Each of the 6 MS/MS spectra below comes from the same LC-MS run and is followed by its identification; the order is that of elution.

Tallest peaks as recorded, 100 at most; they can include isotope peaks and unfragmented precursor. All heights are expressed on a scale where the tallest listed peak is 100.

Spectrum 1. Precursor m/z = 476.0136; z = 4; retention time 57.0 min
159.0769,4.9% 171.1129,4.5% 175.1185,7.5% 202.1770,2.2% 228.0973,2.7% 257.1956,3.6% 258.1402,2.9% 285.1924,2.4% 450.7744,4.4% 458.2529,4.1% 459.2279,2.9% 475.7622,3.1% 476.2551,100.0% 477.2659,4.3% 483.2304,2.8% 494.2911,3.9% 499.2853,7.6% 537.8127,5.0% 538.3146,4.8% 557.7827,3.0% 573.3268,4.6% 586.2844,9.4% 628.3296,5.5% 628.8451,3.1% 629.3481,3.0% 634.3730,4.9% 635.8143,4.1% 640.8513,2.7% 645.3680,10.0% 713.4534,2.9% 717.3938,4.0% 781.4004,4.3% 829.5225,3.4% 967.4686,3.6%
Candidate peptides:
  KGVVDEQASSAALKEQLK, probability 90%
PTMs: none
Calculated monoisotopic mass: 1900.0266 Da
Explained intensity: 21%
Explained peaks: 499.2853 (b5) | 628.3296 (b6) | 537.8127 (y10(2+)) | 538.3146 (y10(2+) 13C) | 573.3268 (y11(2+)) | 450.7744 (y8(2+)) | 494.2911 (y9(2+)) | 257.1956 (a3) | 829.5225 (y7) | 628.8451 (y12-NH3(2+)) | 629.3481 (y12-NH3(2+) 13C) | 285.1924 (b3)

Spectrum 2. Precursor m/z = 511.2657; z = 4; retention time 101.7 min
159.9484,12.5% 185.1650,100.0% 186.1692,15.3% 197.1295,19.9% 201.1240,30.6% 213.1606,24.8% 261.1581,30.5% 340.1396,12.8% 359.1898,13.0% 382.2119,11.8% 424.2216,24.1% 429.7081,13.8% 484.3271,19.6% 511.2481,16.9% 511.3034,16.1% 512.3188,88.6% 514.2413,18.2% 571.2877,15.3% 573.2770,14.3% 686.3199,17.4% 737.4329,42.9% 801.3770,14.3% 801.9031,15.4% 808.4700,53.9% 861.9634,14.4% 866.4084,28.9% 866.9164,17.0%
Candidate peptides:
  VLVEFNHKELFDFYNK, probability 90%
PTMs: none
Calculated monoisotopic mass: 2041.0309 Da
Explained intensity: 34%
Explained peaks: 185.1650 (a2) | 261.1581 (y2) | 213.1606 (b2) | 424.2216 (y3) | 686.3199 (y5) | 571.2877 (y4) | 186.1692 (a2 13C) | 801.3770 (y12(2+))

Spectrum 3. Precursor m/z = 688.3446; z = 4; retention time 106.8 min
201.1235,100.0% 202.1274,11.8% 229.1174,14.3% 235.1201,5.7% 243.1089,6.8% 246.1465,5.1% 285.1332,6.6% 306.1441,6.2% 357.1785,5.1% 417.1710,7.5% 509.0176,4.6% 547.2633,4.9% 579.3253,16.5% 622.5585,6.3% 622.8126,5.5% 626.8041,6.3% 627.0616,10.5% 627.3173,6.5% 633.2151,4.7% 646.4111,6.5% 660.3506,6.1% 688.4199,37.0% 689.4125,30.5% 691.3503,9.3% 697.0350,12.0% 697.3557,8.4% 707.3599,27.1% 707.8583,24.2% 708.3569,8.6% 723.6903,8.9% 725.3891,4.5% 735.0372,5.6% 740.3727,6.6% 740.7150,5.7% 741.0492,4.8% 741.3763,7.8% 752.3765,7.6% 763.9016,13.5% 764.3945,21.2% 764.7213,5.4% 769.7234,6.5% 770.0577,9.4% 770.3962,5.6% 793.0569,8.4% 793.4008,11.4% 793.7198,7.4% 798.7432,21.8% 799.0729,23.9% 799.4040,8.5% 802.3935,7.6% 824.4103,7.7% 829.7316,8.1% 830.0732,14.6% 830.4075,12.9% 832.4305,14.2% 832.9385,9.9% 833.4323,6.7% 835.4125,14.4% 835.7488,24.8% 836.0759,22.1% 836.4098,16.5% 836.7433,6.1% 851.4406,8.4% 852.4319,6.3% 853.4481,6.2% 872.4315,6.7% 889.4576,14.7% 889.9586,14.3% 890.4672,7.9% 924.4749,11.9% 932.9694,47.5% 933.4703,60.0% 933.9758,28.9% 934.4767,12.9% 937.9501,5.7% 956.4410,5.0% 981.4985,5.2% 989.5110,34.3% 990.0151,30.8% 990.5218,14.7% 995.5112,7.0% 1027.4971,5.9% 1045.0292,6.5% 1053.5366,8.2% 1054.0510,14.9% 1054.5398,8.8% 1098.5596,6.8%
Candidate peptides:
  DLQSSNQLSNHISSLFREDQIYR, probability 99%
PTMs: none
Calculated monoisotopic mass: 2749.3420 Da
Explained intensity: 54%
Explained peaks: 201.1235 (a2) | 933.4703 (y15(2+) 13C) | 932.9694 (y15(2+)) | 989.5110 (y16(2+)) | 990.0151 (y16(2+) 13C) | 933.9758 (y15(2+) 13C2) | 707.3599 (y11(2+)) | 707.8583 (y11(2+) 13C) | 799.0729 (y20(3+) 13C) | 798.7432 (y20(3+)) | 579.3253 (y4) | 889.4576 (y14(2+)) | 990.5218 (y16(2+) 13C2) | 229.1174 (b2) | 889.9586 (y14(2+) 13C) | 832.4305 (y13(2+)) | 763.9016 (y12(2+)) | 934.4767 (y15(2+) 13C3) | 202.1274 (a2 13C) | 832.9385 (y13(2+) 13C) | 770.0577 (y19(3+) 13C) | 708.3569 (y11(2+) 13C2) | 799.4040 (y20(3+) 13C2) | 1053.5366 (y17(2+)) | 890.4672 (y14(2+) 13C2) | 417.1710 (int. QSSN) | 243.1089 (int. NQ) | 769.7234 (y19(3+)) | 1045.0292 (y17-NH3(2+)) | 770.3962 (y19(3+) 13C2) | 357.1785 (b3) | 956.4410 (b9-NH3)

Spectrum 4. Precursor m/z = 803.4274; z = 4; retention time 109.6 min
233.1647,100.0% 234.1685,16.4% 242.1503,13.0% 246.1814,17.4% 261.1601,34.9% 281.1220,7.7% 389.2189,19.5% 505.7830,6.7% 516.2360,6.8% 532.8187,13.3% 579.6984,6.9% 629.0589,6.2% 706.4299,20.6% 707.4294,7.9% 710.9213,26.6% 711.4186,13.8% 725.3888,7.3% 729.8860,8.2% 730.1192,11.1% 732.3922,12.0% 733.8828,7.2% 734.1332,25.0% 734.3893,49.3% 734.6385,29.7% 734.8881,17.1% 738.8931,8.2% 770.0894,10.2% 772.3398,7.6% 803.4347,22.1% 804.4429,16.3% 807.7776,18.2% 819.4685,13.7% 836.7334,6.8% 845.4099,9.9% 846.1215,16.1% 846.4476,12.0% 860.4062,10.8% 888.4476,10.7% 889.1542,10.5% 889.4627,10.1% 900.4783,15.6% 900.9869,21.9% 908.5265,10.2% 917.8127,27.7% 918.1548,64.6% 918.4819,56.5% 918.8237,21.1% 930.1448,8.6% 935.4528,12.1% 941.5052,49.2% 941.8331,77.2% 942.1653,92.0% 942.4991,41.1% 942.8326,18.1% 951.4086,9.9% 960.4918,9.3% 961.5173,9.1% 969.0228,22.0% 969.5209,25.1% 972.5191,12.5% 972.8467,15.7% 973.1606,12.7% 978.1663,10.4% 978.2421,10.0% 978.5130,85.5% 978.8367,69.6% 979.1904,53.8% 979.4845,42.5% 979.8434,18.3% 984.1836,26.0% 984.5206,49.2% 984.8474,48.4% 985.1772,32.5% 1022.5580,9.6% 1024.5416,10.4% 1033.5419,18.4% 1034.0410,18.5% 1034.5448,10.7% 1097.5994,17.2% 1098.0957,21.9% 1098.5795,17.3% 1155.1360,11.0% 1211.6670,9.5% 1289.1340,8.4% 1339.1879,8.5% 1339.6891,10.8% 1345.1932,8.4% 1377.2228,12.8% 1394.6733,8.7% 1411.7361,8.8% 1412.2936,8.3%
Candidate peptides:
  FLQASEDLLKEHYTDLKDRPFFTGLVK, probability 90%
PTMs: none
Calculated monoisotopic mass: 3209.6761 Da
Explained intensity: 53%
Explained peaks: 233.1647 (a2) | 942.1653 (y24(3+) 13C2) | 941.8331 (y24(3+) 13C) | 918.1548 (y23(3+) 13C) | 918.4819 (y23(3+) 13C2) | 941.5052 (y24(3+)) | 984.5206 (y25(3+) 13C) | 984.8474 (y25(3+) 13C2) | 942.4991 (y24(3+) 13C3) | 261.1601 (b2) | 985.1772 (y25(3+) 13C3) | 917.8127 (y23(3+)) | 710.9213 (y12(2+)) | 984.1836 (y25(3+)) | 969.5209 (y16(2+) 13C) | 969.0228 (y16(2+)) | 900.9869 (y15(2+) 13C) | 1098.0957 (y18(2+) 13C) | 918.8237 (y23(3+) 13C3) | 389.2189 (b3) | 1034.0410 (y17(2+) 13C) | 1033.5419 (y17(2+)) | 246.1814 (y2) | 1097.5994 (y18(2+)) | 234.1685 (a2 13C) | 900.4783 (y15(2+)) | 711.4186 (y12(2+) 13C) | 532.8187 (y9(2+)) | 1339.6891 (b22-NH3(2+) 13C) | 1034.5448 (y17(2+) 13C2) | 1024.5416 (y17-H2O(2+)) | 908.5265 (y8) | 1411.7361 (b12) | 1339.1879 (b22-NH3(2+))

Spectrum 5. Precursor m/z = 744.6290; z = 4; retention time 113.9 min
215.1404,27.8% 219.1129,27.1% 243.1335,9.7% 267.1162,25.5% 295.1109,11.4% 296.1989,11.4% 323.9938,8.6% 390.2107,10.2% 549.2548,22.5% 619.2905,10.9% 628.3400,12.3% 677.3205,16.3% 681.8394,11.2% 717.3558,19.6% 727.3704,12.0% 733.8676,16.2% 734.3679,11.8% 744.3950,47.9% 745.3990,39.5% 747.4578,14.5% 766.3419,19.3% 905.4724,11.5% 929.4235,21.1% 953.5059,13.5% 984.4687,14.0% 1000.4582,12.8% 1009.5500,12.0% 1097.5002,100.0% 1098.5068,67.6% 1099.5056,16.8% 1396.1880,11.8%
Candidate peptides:
  EIAEAYLGHPVTNAVITVPAYFNDSQR, probability 90%
PTMs: none
Calculated monoisotopic mass: 2974.4825 Da
Explained intensity: 57%
Explained peaks: 1097.5002 (y9) | 1098.5068 (y9 13C) | 215.1404 (a2) | 549.2548 (y9(2+)) | 929.4235 (y7) | 766.3419 (y6) | 1099.5056 (y9 13C2) | 677.3205 (b6) | 733.8676 (b14(2+)) | 984.4687 (b9) | 1000.4582 (y8) | 734.3679 (b14(2+) 13C) | 619.2905 (y5) | 390.2107 (y3) | 243.1335 (b2)

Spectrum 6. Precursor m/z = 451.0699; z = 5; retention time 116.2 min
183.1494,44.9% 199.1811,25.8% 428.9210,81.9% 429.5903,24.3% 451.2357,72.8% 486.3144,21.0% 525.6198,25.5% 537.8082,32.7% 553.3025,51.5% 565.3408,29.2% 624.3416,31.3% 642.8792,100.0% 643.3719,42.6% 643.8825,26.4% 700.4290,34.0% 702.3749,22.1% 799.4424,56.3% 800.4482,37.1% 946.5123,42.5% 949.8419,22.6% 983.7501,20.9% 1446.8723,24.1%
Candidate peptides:
  EALKEAVILPIKFPHLFTGK, probability 90%
PTMs: none
Calculated monoisotopic mass: 2250.3140 Da
Explained intensity: 53%
Explained peaks: 642.8792 (y11(2+)) | 428.9210 (y11(3+)) | 799.4424 (y7) | 553.3025 (b5-H2O) | 946.5123 (y8) | 800.4482 (y7 13C) | 537.8082 (y9(2+)) | 624.3416 (b6-H2O) | 565.3408 (y5)

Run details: The biological source of the sample is Mus musculus. Digestion of the proteins employed trypsin. For these measurements the instrument was Orbitrap Exploris 480 and fragmentation was done by HCD.